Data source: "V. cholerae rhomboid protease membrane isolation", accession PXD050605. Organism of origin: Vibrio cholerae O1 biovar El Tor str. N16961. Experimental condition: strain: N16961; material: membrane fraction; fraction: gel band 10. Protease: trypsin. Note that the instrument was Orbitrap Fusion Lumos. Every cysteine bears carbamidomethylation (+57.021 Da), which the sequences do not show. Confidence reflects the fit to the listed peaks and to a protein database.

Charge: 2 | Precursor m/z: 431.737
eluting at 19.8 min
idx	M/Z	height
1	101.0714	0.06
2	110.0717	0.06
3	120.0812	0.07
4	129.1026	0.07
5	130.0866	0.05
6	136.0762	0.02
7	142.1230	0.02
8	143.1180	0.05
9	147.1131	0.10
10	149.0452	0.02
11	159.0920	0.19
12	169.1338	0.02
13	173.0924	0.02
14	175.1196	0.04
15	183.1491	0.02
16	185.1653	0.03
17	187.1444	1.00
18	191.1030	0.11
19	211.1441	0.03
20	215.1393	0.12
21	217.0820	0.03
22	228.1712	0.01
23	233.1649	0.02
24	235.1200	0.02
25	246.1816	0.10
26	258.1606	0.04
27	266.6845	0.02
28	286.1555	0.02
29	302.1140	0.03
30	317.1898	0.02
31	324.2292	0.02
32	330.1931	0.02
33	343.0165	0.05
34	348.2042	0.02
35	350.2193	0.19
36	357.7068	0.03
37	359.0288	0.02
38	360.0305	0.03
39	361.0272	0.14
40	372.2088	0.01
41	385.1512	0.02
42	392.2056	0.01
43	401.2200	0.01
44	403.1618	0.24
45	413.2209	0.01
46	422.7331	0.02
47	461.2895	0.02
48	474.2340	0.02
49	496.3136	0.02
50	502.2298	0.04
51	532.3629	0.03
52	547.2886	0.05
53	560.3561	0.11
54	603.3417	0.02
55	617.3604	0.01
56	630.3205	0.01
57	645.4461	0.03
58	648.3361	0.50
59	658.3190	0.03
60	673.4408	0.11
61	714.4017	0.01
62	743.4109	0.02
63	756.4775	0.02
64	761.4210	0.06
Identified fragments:
- 187.1444: a2
- 648.3361: y5
- 403.1618: internal TDW
- 159.0920: Imm-W
- 215.1393: b2
- 246.1816: y2
- 147.1131: y1
- 129.1026: y1-H2O
- 761.4210: y6
- 547.2886: y4
- 130.0866: y1-NH3
- 502.2298: internal TDWV
- 258.1606: internal WV-CO
- 302.1140: internal DW
- 217.0820: internal TD
- 422.7331: p-H2O++
- 743.4109: y6-H2O
- 385.1512: internal TDW-H2O
- 286.1555: internal WV
- 630.3205: y5-H2O
- 228.1712: y2-H2O
- 372.2088: y6-H2O++
Top candidate: TLTDWVK, very high, 99%
Mods: none
Molecular formula: C40H63N9O12
Monoisotopic mass: 861.4596 Da
Explained intensity: 62%
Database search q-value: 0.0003
Source protein: Cyclic nucleotide-binding domain-containing protein (VC_0300, Q9KV57)
Protein positions: 421-427
Precursor neutral mass: 861.459 Da